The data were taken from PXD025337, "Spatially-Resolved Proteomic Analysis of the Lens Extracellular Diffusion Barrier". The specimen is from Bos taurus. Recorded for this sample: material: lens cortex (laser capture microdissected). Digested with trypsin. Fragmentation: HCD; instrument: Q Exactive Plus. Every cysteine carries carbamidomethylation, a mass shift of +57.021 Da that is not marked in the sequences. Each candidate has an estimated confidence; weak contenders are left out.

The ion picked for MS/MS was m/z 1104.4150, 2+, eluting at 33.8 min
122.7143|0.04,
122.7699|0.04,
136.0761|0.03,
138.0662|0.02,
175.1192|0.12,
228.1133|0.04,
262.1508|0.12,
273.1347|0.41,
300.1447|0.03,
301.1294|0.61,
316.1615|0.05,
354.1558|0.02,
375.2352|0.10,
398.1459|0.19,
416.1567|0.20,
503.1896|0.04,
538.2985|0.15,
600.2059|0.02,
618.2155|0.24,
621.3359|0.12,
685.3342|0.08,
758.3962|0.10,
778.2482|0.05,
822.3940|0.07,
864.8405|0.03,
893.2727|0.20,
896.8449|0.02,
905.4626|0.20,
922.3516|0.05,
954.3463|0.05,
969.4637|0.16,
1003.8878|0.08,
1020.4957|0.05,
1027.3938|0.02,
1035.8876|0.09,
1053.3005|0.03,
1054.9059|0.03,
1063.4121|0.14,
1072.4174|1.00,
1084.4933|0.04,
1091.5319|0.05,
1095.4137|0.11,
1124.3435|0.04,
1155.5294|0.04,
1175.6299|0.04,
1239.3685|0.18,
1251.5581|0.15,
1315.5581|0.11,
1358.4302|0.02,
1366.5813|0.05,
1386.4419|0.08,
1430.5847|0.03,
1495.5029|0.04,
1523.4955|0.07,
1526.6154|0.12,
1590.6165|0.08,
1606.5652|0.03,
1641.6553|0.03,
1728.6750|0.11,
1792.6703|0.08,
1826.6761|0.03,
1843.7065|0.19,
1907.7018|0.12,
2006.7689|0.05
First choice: HYDSDCDCADFHM[Oxidation]YLSR, confident
Chemical formula: C91H126N26O33S3 | Calculated mass: 2206.8143 Da | Precursor mass error: +0.5 ppm | Protein: Gamma-crystallin S (CRYGS, P06504) | Precursor neutral mass: 2206.815 Da | Order not shown by the fragments: none
Fragment annotation:
136.0761  imm(Y)
175.1192  y1+
262.1508  y2+
273.1347  a2+
301.1294  b2+
375.2352  y3+
398.1459  b3-H2O+
416.1567  b3+
503.1896  b4+
538.2985  y4+
600.2059  b5-H2O+
618.2155  b5+
621.3359  y5-CH4SO+
685.3342  y5+
758.3962  y6-CH4SO+
778.2482  b6+
822.3940  y6+
864.8405  y14-CH4SO++
893.2727  b7+
896.8449  y14++
905.4626  y7-CH4SO+
922.3516  y15-CH4SO++
954.3463  y15++
969.4637  y7+
1003.8878  y16-CH4SO++
1020.4957  y8-CH4SO+
1035.8876  y16++
1053.3005  b8+
1072.4174  prec-CH4SO++
1084.4933  y8+
1091.5319  y9-CH4SO+
1095.4137  prec-H2O++
1124.3435  b9+
1155.5294  y9+
1239.3685  b10+
1251.5581  y10-CH4SO+
1315.5581  y10+
1366.5813  y11-CH4SO+
1386.4419  b11+
1430.5847  y11+
1495.5029  a12+
1523.4955  b12+
1526.6154  y12-CH4SO+
1590.6165  y12+
1728.6750  y14-CH4SO+
1792.6703  y14+
1843.7065  y15-CH4SO+
1907.7018  y15+
2006.7689  y16-CH4SO+